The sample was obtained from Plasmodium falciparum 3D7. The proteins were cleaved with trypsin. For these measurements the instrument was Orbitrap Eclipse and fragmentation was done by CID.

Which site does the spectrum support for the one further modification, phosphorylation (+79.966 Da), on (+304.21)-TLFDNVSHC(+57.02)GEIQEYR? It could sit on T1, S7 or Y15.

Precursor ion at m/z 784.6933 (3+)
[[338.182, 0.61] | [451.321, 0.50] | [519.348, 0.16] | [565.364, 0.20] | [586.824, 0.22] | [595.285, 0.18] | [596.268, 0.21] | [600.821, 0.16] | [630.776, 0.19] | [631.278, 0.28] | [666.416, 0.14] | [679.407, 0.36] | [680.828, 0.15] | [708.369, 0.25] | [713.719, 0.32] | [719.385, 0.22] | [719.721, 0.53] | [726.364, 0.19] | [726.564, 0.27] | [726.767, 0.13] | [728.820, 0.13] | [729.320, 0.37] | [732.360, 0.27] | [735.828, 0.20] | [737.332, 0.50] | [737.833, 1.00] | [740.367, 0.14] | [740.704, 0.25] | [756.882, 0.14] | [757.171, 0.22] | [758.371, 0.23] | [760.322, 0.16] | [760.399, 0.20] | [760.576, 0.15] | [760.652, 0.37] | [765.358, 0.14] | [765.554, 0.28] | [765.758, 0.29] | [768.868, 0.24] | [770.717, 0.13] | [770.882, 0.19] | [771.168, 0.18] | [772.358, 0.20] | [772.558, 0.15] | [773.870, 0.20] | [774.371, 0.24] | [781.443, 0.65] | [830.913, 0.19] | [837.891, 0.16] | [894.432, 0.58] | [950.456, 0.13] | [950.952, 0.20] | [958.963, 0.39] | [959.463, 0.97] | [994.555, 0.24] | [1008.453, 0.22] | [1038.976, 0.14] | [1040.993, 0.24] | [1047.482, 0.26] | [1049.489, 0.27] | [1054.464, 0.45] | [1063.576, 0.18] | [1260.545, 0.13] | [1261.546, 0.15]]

The modification sits at S7, so the peptide is (+304.21)-TLFDNVS(+79.97)HC(+57.02)GEIQEYR. S7 accounts for b2 at 519.348, b4 at 781.443 and b6 at 994.555, which T1 cannot do. The ion evidence from y2 at 338.182, y5 at 708.369 and y8 at 1054.464 matches a modified S7 and not a modification on Y15.

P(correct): 99%
Annotated peaks: 781.44 -> b4; 338.18 -> y2; 894.43 -> y7; 737.33 -> y12-H3PO4^2+; 1054.46 -> y8; 958.96 -> b14-H3PO4^2+; 631.28 -> y10-H3PO4^2+ isotope; 708.37 -> y5; 774.37 -> b11-H3PO4^2+ isotope; 994.56 -> b6; 596.27 -> y9^2+; 773.87 -> b11-H3PO4^2+; 630.78 -> y10-H3PO4^2+; 595.29 -> y4; 1063.58 -> b7-H3PO4; 600.82 -> b8-H3PO4^2+; 519.35 -> b2; 1261.55 -> y10-H3PO4 isotope; 666.42 -> b3; 1260.55 -> y10-H3PO4